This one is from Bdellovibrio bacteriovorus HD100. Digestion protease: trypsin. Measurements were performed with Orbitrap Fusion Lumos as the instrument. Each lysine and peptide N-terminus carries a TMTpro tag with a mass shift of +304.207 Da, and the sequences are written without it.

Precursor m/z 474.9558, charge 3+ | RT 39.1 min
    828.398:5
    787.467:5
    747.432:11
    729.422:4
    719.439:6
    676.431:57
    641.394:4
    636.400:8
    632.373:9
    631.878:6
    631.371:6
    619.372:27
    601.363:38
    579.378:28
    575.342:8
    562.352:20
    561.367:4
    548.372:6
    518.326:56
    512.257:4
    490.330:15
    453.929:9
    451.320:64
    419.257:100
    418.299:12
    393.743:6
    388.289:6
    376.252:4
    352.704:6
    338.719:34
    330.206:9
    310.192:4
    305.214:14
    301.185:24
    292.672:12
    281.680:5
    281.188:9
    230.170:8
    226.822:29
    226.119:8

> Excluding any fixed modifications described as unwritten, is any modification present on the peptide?
The answer is no.

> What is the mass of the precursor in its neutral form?
Taking the proton mass 1.00728 off the m/z and then multiplying by 3 gives 1421.846 Da.

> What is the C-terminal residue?
K = lysine.

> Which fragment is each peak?
451.32 is y(1) +K, 579.38 is y(2) +Q, 676.43 is y(3) +P, 338.72 is y(3)++, 419.26 is b(1) +N, 518.33 is b(2) +V, 619.37 is b(3) +T, 747.43 is b(4) +Q, 561.37 is y(2)-H2O, 562.35 is y(2)-NH3, 281.68 is y(2)-NH3++, 330.21 is y(3)-NH3++, 787.47 is y(4)-NH3, 601.36 is b(3)-H2O, 729.42 is b(4)-H2O, 490.33 is a(2), 719.44 is a(4), 226.12 is int(QP), 305.21 is cleaved tag

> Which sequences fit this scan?
#1 NVTQPQK (prob. 99%)

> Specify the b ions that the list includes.
b1, b2, b3 and b4.

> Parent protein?
PilZ domain-containing protein (Bd2717, Q6MJQ3), residues 67 to 73.